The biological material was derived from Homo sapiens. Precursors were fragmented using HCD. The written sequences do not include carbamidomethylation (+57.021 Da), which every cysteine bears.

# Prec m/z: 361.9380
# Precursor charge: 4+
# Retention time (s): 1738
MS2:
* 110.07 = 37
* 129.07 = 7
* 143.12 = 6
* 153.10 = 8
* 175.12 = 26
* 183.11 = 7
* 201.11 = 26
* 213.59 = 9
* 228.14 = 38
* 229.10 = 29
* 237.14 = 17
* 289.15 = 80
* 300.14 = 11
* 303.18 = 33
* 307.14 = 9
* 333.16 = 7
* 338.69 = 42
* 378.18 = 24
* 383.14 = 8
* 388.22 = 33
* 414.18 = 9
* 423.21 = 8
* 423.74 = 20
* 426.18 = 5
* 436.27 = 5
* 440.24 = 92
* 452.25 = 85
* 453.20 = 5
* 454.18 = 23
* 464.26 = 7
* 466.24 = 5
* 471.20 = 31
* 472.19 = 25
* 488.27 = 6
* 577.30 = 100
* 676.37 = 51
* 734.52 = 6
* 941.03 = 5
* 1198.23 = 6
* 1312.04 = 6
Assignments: 175.12 = y(1) +R; 303.18 = y(2) +Q; 440.24 = y(3) +H; 577.30 = y(4) +H; 289.15 = y(4)(2+); 676.37 = y(5) +V; 338.69 = y(5)(2+); 388.22 = y(6)(2+) +V; 423.74 = y(7)(2+) +A; 452.25 = y(8)(2+) +G; 229.10 = b(2) +PM; 300.14 = b(3) +A; 414.18 = b(4) +N; 471.20 = b(5) +G; 423.21 = y(3)-NH3; 453.20 = b(5)-H2O; 454.18 = b(5)-NH3; 201.11 = a(2); 129.07 = internal GA; 228.14 = internal GAV; 237.14 = internal VH; 110.07 = Imm-H
Candidates, best first:
- PMANGAGAVVHHQR | 0.99
Precursor error: +5.2 ppm
Intensity explained: 84%
Protein match: Epsin-3 (EPN3, Q9H201)
Protein positions: 265-278
Species: Homo sapiens
Precursor neutral mass: 1443.723 Da
Residues whose order the peaks leave open: P1-M2